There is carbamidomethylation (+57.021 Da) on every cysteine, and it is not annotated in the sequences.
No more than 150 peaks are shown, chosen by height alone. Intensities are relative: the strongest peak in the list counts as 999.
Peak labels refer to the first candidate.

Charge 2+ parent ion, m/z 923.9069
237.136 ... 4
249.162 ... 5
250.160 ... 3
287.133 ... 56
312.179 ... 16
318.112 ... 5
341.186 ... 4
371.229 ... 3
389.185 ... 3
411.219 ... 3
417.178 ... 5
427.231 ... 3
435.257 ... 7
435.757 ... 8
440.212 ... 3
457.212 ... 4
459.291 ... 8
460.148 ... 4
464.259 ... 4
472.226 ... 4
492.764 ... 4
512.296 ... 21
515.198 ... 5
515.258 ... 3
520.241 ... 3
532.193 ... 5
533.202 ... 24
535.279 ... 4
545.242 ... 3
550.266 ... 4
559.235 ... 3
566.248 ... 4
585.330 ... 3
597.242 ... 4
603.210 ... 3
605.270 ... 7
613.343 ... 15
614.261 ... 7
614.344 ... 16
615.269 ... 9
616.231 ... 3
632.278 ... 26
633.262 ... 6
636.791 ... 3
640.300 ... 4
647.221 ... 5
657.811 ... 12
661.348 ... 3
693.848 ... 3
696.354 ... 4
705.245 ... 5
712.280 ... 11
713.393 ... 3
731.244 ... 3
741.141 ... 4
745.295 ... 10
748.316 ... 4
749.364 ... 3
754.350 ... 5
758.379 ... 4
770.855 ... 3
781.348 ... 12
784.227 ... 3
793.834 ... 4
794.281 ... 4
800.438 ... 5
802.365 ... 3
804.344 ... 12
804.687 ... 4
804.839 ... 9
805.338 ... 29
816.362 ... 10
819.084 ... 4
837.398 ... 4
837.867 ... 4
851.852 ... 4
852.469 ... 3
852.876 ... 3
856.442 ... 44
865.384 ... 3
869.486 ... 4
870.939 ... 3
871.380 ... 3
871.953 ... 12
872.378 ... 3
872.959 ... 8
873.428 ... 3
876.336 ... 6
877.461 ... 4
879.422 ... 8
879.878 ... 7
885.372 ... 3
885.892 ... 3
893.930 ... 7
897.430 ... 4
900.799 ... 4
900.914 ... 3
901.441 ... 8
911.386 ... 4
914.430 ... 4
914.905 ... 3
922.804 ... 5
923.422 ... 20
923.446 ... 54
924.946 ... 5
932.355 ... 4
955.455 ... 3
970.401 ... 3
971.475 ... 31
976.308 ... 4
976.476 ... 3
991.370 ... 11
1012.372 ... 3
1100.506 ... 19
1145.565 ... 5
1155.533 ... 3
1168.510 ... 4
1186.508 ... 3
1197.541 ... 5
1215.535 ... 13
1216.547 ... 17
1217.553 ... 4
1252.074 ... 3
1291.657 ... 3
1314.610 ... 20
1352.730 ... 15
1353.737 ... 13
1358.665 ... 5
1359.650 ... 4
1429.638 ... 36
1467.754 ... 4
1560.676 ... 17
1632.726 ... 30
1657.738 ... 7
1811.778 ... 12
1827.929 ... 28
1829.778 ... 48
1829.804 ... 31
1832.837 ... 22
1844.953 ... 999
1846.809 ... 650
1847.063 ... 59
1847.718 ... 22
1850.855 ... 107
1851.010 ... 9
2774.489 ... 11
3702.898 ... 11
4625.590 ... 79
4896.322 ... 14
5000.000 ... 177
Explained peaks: y_2 = 312.179, y_4 = 512.296, y_5 = 613.343, y_7 = 856.442, y_8 = 971.475, y_9 = 1100.506, y_10 = 1215.535, y_11 = 1314.610, y_11²⁺ = 657.811, y_12 = 1429.638, y_13 = 1560.676, y_14²⁺ = 816.362, b_3 = 287.133, b_5 = 533.202, b_6 = 632.278, b_8 = 876.336, b_9 = 991.370, y_10-H2O = 1197.541, y_15-H2O²⁺ = 871.380, b_5-H2O = 515.198, b_6-H2O = 614.261, p-H2O²⁺ = 914.905, p = 1846.809, y_10 isotope = 1216.547, y_10 2nd isotope = 1217.553
Peptide call: SQAMDVDEDGWTTVHR (90%)
Mods: none; Monoisotopic mass: 1845.7952 Da; Error: +2.2 ppm; Intensity explained: 32%; Bonds covered: 11 of 15; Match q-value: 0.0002; Neutral mass: 1845.799 Da; Order not shown by the fragments: S1-Q2, G10-W11, T13-V14, H15-R16

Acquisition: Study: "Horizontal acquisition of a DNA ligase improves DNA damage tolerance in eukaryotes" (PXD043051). This one is from Adineta vaga. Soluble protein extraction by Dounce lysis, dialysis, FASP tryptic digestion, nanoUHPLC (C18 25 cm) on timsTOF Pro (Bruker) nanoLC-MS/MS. Sample conditions: material: whole animal soluble protein extract. The proteins were cleaved with trypsin. What were the spectra measured on? timsTOF Pro.